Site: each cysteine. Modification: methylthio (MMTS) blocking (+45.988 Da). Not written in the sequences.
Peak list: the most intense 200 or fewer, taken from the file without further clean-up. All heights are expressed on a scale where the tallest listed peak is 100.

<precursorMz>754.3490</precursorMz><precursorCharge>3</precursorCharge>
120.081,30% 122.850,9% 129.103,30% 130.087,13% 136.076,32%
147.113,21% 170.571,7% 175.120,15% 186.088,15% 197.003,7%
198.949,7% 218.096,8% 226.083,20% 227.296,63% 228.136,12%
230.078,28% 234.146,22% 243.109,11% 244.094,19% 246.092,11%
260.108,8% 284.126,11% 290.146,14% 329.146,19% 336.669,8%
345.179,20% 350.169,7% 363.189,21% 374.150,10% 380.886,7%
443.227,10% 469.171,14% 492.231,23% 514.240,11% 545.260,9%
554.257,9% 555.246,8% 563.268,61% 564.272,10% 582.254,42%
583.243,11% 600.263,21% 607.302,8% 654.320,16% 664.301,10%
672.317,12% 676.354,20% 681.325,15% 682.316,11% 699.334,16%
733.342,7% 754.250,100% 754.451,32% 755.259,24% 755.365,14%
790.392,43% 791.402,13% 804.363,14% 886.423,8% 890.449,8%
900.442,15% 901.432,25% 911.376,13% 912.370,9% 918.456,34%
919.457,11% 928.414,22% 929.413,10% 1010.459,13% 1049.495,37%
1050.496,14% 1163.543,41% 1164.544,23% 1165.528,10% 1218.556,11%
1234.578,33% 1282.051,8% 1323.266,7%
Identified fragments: {"563.268": "y5", "790.392": "y7", "582.254": "b5-H2O", "1163.543": "y10", "1049.495": "y9", "918.456": "y8", "1234.578": "y11", "129.103": "y1-H2O", "230.078": "int(DN)", "901.432": "y8-NH3", "1164.544": "y10 isotope", "492.231": "y4", "928.414": "b8", "234.146": "y2", "147.113": "y1", "363.189": "y3", "600.263": "b5", "676.354": "y6", "226.083": "b2-H2O", "345.179": "y3-H2O", "244.094": "b2", "329.146": "int(VDN)", "699.334": "b6", "186.088": "int(AN)", "900.442": "y8-H2O", "681.325": "b6-H2O", "1050.496": "y9 isotope", "469.171": "b4-H2O", "130.087": "y1-NH3", "791.402": "y7 isotope", "911.376": "b8-NH3", "1010.459": "b9-NH3", "228.136": "int(NL)", "583.243": "b5-NH3", "919.457": "y8 isotope", "682.316": "b6-NH3", "246.092": "int(NM)", "243.109": "int(QN)", "564.272": "y5 isotope", "374.150": "int(NMQ)", "929.413": "b8 isotope", "545.260": "y5-H2O", "260.108": "int(MQ)", "218.096": "int(NM-CO)"}
Best candidate: ENENLVDNVANMQNIAEESK
Posterior probability: 0.99
Other contenders: -
Residues the ladder does not order: E1-N2, E3-L5, D7-N8

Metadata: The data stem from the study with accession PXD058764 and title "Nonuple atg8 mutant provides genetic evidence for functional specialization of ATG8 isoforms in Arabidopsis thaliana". Material from Arabidopsis thaliana was analysed. Experimental condition: strain: Col-0; material: seedlings, 7-day-old; extract: streptavidin pull-down of biotinylated proteins, on-bead trypsin digest. The peptides result from digestion with trypsin. Precursors were fragmented using HCD; instrument: Orbitrap Exploris 480.